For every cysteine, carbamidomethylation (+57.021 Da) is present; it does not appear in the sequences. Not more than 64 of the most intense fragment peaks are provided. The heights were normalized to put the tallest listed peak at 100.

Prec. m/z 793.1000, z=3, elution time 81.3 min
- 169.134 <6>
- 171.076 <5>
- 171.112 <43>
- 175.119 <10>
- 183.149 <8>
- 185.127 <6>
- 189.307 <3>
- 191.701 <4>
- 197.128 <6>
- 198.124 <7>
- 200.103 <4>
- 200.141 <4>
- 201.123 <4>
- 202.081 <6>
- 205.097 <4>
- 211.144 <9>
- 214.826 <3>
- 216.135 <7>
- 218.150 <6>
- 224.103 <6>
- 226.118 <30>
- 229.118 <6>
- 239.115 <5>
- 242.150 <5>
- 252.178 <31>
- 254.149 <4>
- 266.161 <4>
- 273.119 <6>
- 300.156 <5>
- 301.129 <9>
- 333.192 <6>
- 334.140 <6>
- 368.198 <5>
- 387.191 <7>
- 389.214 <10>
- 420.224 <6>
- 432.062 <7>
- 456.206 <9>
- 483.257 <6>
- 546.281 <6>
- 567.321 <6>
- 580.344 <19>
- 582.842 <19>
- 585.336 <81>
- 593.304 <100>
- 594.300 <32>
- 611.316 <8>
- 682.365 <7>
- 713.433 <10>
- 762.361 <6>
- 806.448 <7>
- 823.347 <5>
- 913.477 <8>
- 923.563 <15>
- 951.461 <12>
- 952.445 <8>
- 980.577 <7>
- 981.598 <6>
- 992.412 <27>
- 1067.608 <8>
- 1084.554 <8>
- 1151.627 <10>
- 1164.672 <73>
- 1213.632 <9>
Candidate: AVESSKPLSNAQPSGPLKPVGNAK with an M+1 precursor - 0.85
Modifications: none; Molecular formula: C103H174N30O34; Theoretical neutral mass: 2375.2809 Da; Intensity explained: 43%; Backbone bonds with an ion: 12 of 23; Protein match: Myosin light chain kinase, smooth muscle (MYLK, Q15746); Neutral mass: 2376.278 Da (M+1 peak)
Ions assigned:
- 218.150: y(2)
- 389.214: y(4)
- 585.336: y(6)
- 713.433: y(7)
- 923.563: y(9)
- 980.577: y(10)
- 1067.608: y(11)
- 1164.672: y(12)
- 582.842: y(12)++
- 171.112: b(2)
- 300.156: b(3)
- 387.191: b(4)
- 1084.554: b(11)
- 201.123: y(2)-NH3
- 456.206: b(5)-H2O
- 254.149: int. PVG
- 273.119: int. SNA
- 483.257: int. PLSNA
- 580.344: int. PSGPLK
- 611.316: int. PLSNAQ

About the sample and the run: In terms of species, the sample is from Homo sapiens. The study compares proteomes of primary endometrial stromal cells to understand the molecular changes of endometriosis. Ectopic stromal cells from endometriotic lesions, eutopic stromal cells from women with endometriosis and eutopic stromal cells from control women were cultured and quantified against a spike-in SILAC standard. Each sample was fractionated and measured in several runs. Sample conditions: material: eutopic endometrial stromal cells; method: SILAC spike-in standard, Q Exactive LC-MS/MS. Proteins were digested with trypsin. These are HCD spectra.